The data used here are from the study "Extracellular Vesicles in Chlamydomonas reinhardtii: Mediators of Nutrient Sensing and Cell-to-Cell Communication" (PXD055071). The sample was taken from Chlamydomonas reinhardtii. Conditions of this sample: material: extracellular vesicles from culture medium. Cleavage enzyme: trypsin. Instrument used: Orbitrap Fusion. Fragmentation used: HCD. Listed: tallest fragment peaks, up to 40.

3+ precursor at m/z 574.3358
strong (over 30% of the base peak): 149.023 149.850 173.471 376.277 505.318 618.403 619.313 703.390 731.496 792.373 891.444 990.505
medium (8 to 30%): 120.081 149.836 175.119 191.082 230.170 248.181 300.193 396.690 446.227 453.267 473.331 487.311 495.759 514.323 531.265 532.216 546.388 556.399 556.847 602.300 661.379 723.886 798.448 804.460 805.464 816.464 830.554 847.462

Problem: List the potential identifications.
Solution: [+229.1629]-GDEAW[+3.9949]VVLLEK[+229.1629], 90%

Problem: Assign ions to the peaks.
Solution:
505.318	y2+
618.403	y3+
792.373	b5+
376.277	y1+
891.444	b6+
731.496	y4+
990.505	b7+
602.300	b4+
230.170	intact tag
830.554	y5+
531.265	b3+
487.311	y2-H2O+

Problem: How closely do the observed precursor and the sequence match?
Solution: The mass error is +2.5 ppm, as the calculated m/z is 574.3344.